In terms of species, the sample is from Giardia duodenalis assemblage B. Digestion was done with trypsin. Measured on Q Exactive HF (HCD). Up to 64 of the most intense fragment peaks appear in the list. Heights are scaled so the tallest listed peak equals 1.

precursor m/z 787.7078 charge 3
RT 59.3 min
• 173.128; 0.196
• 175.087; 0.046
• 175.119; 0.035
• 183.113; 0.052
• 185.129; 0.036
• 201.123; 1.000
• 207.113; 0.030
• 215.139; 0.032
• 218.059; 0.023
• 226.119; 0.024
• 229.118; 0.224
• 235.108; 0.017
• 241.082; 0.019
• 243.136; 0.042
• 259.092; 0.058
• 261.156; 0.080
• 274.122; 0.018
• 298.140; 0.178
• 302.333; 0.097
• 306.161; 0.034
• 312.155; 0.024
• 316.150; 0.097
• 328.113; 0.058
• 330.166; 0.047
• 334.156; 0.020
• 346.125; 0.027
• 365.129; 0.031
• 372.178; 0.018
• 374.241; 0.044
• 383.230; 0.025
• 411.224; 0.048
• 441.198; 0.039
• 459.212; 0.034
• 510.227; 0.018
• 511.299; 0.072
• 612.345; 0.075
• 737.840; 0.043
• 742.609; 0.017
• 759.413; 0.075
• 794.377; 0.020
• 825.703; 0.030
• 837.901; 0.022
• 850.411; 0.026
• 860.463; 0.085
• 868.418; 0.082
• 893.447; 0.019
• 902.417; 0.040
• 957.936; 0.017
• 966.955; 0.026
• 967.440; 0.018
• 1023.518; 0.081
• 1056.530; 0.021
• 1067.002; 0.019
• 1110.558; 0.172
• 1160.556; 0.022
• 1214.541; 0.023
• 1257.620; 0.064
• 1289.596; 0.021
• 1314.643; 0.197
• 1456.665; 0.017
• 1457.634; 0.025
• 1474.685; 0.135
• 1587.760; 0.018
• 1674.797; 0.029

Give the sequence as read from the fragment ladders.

The precursor at m/z 787.7078, charge 3+, has a neutral mass of 2360.102 Da.

The y ions, taken from the C-terminus, build up from water plus a proton (19.018):
y2 261.156: +242.138 = possibly E + L/I, or K + N
y3 374.241: +113.085 = L/I
y4 511.299: +137.058 = H
y5 612.345: +101.046 = T
y6 759.413: +147.068 = F
y7 860.463: +101.050 = T
y8 1023.518: +163.055 = Y
y9 1110.558: +87.040 = S
y10 1257.620: +147.062 = F
y11 1314.643: +57.023 = G
y12 1474.685: +160.042 = C(+57.02)
y13 1587.760: +113.075 = L/I
y14 1674.797: +87.037 = S
From the final y ion to the whole peptide (MH+): 686.31 = a gap, not read here

For the b series, read from the N-terminus and start from a proton (1.007):
b2 229.118: +228.111 = possibly D + L/I, or E + V, or M + P
b3 316.150: +87.032 = S

Given the precursor mass, the b ion at 316.150 and the y ion at 1674.797 break bonds that are 371.17 apart: a gap, not read here

These steps get as far as [228.111 Da]S[371.17 Da]SLC(+57.02)GFSYTFTHL[242.138 Da], leaving the gaps open. Mass does not tell L from I, so L stands for either.

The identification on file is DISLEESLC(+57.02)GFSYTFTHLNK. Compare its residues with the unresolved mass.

228.111 Da is DI, whose residues add up to 228.111.
371.17 Da is LEE, whose residues add up to 371.169.
242.138 Da is NK, whose residues add up to 242.138.
Whole peptide: calculated 2360.099 Da, measured 2360.102.

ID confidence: firm
Assigned peaks:
261.16: y2
374.24: y3
511.30: y4
612.35: y5
759.41: y6
860.46: y7
1023.52: y8
1110.56: y9
1257.62: y10
1314.64: y11
1474.69: y12
737.84: y12++
1587.76: y13
794.38: y13++
1674.80: y14
837.90: y14++
902.42: y15++
1067.00: y18++
229.12: b2
316.15: b3
1456.67: y12-H2O
957.94: y16-H2O++
298.14: b3-H2O
411.22: b4-H2O
201.12: a2
207.11: internal-FS-CO
215.14: internal-LE-CO
218.06: internal-C(+57.02)G
235.11: internal-FS
241.08: internal-EE-H2O
243.14: internal-LE
259.09: internal-EE
274.12: internal-LC(+57.02)
312.16: internal-SLE-H2O
328.11: internal-EES-H2O
330.17: internal-SLE
346.13: internal-EES
365.13: internal-C(+57.02)GF
372.18: internal-LEE
459.21: internal-SLEE